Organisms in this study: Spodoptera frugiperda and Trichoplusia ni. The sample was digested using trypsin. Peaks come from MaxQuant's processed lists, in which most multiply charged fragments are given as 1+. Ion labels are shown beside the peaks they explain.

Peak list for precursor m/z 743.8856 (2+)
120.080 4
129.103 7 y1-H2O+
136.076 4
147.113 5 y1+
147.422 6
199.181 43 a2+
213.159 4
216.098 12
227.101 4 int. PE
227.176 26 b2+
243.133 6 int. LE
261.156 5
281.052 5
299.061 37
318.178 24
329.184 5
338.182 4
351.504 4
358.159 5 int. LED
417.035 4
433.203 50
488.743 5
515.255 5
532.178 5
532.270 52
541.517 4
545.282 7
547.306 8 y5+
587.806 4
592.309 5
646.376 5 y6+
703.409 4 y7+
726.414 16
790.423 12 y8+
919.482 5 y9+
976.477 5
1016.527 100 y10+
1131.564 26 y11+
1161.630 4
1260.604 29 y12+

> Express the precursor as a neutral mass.
Using (m/z − 1.00728) × 2, the mass is 1485.757 Da.

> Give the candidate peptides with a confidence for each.
LLEDPESGVGTLEK, 99%

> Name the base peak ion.
The ion y10+ accounts for m/z 1016.527: the last 10 residues (PESGVGTLEK), charge 1+.

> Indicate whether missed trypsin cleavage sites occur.
There are none.

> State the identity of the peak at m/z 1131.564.
At m/z 1131.564: y11+, corresponding to the last 11 residues (DPESGVGTLEK), charge 1+.

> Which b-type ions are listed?
b2.